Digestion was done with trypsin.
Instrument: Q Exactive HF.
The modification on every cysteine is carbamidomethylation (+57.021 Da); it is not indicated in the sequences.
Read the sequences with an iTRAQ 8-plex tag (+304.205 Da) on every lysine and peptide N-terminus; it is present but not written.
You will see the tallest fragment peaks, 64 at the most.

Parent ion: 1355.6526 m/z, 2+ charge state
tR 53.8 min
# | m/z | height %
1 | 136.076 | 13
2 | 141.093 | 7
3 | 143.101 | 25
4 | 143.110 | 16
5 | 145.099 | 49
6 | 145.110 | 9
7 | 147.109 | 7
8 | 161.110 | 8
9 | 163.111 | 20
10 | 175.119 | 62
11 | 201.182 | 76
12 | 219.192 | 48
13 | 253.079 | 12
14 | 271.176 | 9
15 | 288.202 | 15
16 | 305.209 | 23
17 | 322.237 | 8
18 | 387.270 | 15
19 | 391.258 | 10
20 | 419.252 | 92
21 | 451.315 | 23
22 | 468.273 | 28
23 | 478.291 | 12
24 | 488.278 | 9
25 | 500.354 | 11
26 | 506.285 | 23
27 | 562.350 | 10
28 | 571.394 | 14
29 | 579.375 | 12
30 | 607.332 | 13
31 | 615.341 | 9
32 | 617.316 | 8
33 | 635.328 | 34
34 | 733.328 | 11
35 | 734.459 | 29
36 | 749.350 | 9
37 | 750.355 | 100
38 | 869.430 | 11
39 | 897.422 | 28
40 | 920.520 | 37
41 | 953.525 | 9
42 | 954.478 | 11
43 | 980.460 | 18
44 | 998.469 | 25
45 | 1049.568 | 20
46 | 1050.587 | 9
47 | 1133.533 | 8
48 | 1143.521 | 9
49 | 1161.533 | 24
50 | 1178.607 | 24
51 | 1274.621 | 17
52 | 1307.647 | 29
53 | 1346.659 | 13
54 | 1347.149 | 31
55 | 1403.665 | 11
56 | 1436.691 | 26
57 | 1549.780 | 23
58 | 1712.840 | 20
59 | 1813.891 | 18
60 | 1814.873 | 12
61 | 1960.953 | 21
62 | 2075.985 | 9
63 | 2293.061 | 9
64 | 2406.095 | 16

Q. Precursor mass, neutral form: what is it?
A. Result 2709.291 Da; calc: (m/z − 1.00728) × 2.

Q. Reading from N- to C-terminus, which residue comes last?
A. Arginine, symbol R.

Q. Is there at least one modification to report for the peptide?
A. No modifications to list.

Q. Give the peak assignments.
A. 175.119 (y1), 288.202 (y2), 387.270 (y3), 500.354 (y4), 571.394 (y5), 734.459 (y6), 920.520 (y8), 1049.568 (y9), 1178.607 (y10), 1307.647 (y11), 1436.691 (y12), 1549.780 (y13), 1712.840 (y14), 1813.891 (y15), 1960.953 (y16), 2075.985 (y17), 419.252 (b1), 506.285 (b2), 635.328 (b3), 750.355 (b4), 897.422 (b5), 998.469 (b6), 1161.533 (b7), 1274.621 (b8), 1403.665 (b9), 271.176 (y2-NH3), 488.278 (b2-H2O), 617.316 (b3-H2O), 733.328 (b4-NH3), 980.460 (b6-H2O), 1143.521 (b7-H2O), 2406.095 (b18-NH3), 391.258 (a1), 478.291 (a2), 607.332 (a3), 869.430 (a5), 1346.659 (parent-H2O 2+), 1347.149 (parent-NH3 2+), 136.076 (imm Y)

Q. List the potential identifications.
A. NSEDFTYLEEEEGEYALVIR (confidence 99%)

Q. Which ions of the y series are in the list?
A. y1, y2, y3, y4, y5, y6, y8, y9, y10, y11, y12, y13, y14, y15, y16 and y17.

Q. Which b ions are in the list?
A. b1, b2, b3, b4, b5, b6, b7, b8 and b9.

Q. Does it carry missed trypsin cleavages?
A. There are none.